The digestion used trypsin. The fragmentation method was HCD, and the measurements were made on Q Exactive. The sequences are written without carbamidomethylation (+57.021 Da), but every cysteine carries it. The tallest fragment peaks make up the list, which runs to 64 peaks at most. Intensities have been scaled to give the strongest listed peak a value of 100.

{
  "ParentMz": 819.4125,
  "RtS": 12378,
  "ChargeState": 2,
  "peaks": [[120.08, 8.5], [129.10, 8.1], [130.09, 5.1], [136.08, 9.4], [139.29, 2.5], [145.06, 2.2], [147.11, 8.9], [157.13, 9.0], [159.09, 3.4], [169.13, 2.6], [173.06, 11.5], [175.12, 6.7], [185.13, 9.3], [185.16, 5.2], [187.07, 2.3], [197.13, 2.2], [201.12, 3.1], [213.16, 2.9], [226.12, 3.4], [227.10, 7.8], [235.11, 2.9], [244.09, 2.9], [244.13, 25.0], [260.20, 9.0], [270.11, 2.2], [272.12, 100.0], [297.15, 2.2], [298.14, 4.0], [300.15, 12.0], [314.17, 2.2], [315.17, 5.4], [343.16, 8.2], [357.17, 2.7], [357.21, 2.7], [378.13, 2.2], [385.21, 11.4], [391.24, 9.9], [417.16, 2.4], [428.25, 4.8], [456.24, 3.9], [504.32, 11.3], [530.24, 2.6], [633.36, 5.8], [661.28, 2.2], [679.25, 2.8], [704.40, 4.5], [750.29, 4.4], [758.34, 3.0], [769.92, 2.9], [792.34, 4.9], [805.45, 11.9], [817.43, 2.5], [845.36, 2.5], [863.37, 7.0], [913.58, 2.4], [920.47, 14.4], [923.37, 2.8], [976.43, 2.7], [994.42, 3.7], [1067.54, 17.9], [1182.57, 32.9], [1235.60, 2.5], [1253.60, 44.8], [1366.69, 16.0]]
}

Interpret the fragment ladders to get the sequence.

The precursor at m/z 819.4125, charge 2+, has a neutral mass of 1636.810 Da.

Start at 19.018 (water plus a proton) and follow the y series from the C-terminus:
y1 147.11: +128.09 = K
y2 260.20: +113.09 = L/I
y3 391.24: +131.04 = M
y4 504.32: +113.08 = L/I
y5 633.36: +129.04 = E
y6 704.40: +71.04 = A
y7 805.45: +101.05 = T
y8 920.47: +115.02 = D
y9 1067.54: +147.07 = F
y10 1182.57: +115.03 = D
y11 1253.60: +71.03 = A
y12 1366.69: +113.09 = L/I
What is left from the last y ion to MH+: 271.13 = a mass that would fit D + R

b series read N-terminus first; origin at a proton (1.007):
b2 173.06: +172.05 = a mass that would fit D + G
b3 272.12: +99.06 = V
b4 385.21: +113.09 = L/I
b5 456.24: +71.03 = A

The steps fix {172.05}VLADFDTAELMLK, where a mass stands for residues that they leave open. Read L as L or I.

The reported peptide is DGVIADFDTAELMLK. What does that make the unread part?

DG weighs 172.048, for the gap of 172.05.
Peptide mass: 1636.802 Da (calculated).

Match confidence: highly likely, 90%
Peak labels: 120.08 = F immonium, 129.10 = y1-H2O, 130.09 = y1-NH3, 145.06 = a2, 147.11 = y1, 157.13 = internal-IA-CO, 173.06 = b2, 185.13 = internal-IA, 185.16 = internal-VI-CO, 187.07 = internal-AD, 213.16 = internal-VI, 244.13 = a3, 260.20 = y2, 272.12 = b3, 300.15 = internal-IAD, 314.17 = internal-AEL, 357.21 = a4, 378.13 = internal-DFD, 385.21 = b4, 391.24 = y3, 417.16 = internal-DTAE, 428.25 = a5, 456.24 = b5, 504.32 = y4, 633.36 = y5, 704.40 = y6, 805.45 = y7, 920.47 = y8, 1067.54 = y9, 1182.57 = y10, 1235.60 = y11-H2O, 1253.60 = y11, 1366.69 = y12